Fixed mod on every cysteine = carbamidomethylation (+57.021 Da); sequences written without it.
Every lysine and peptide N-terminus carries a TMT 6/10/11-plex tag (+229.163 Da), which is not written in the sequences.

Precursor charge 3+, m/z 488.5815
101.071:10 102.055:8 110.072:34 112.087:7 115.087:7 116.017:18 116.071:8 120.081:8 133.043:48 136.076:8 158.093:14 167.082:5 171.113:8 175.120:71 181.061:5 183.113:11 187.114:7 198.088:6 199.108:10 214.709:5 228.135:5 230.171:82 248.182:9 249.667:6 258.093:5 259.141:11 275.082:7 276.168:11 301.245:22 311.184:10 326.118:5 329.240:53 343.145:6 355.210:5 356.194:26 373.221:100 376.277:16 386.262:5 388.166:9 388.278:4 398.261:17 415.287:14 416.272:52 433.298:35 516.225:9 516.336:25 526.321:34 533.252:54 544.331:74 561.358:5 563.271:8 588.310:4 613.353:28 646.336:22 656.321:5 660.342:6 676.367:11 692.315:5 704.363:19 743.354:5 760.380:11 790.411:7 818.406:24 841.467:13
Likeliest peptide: VSQCNLCPTR
Chance of being right: 99%
Modifications: only the fixed ones
Theoretical neutral mass: 1462.7224 Da
Precursor error: +0.2 ppm
Intensity explained: 74%
Bonds covered: 9 of 9
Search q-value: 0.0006
Species: Homo sapiens
Neutral mass: 1462.723 Da
Stretches of unproven order: none
Peak identities: y1 175.120, y2 276.168, y3 373.221, y3++ 187.114, y4 533.252, y5 646.336, y6 760.380, b1 329.240, b2 416.272, b3 544.331, b4 704.363, b5 818.406, y1-NH3 158.093, y2-NH3 259.141, y3-H2O 355.210, y3-NH3 356.194, y4-NH3 516.225, y6-NH3 743.354, b2-H2O 398.261, b3-H2O 526.321, a1 301.245, a2 388.278, a3 516.336, a4 676.367, a5 790.411, int(PT-CO) 171.113, int(PT) 199.108, int(NL) 228.135, int(CP) 258.093, int(CN) 275.082, int(CNL) 388.166, imm(Q) 101.071, imm(R-NH3) 112.087, imm(C(cam)) 133.043, intact tag 230.171

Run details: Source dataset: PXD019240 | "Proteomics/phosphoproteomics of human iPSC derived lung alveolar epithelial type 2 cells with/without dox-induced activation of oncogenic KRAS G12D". Sample species: Homo sapiens. Sample conditions: strain: iPSC line with NKX2-1 GFP and SFTPC tdTomato reporters; material: iPSC-derived alveolar epithelial type 2 cells; genotype: doxycycline-inducible KRAS G12D in AAVS1; extract: whole proteome; tmt mix: doxycycline vs vehicle. Digestion of the proteins employed trypsin. Data acquired on Q Exactive HF-X. Fragment m/z values are singly charged equivalents where a charge could be assigned, and as recorded otherwise.